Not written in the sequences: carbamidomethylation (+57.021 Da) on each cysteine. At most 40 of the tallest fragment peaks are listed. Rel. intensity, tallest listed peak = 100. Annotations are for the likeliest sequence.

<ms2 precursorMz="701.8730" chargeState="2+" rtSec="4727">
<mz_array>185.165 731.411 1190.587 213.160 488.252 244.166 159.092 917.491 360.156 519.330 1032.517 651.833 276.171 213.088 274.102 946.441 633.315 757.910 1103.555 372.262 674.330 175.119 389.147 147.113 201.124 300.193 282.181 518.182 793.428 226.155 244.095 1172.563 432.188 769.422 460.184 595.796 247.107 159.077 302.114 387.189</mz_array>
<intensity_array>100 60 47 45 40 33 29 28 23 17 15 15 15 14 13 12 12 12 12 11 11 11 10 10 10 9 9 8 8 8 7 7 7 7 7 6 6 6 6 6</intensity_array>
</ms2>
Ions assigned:
147.113  y1
159.077  internal SA
159.092  imm W
185.165  a2
201.124  internal LS
213.088  internal PD
213.160  b2
226.155  y2-H2O
244.166  y2
274.102  internal SAD
276.171  internal FK
282.181  b3-H2O
300.193  b3
302.114  internal DW
360.156  internal PDF
372.262  y3
387.189  internal LSAD
460.184  internal SADW
488.252  internal PDFK
519.330  y4
595.796  y10 2+
731.411  y6
917.491  y7
1032.517  y8
1103.555  y9
1190.587  y10
Top candidate: VLSADWPDFKPK (0.99)
Calculated monoisotopic mass: 1401.7293 Da
Precursor mass error: +1.6 ppm
Matched intensity: 81%
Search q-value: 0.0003
Species: Bombyx mori
Neutral mass: 1401.731 Da

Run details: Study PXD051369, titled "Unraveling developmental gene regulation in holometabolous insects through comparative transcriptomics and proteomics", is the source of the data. The sample originates from Bombyx mori. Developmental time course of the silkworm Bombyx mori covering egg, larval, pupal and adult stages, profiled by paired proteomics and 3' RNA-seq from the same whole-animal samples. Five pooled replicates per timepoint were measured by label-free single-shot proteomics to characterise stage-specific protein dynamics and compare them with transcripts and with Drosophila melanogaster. Recorded for this sample: material: whole animal; time: pupa, day 3 post-pupation; stage: pupa. Proteolysis was carried out with trypsin. These are HCD spectra acquired on Orbitrap Exploris 480.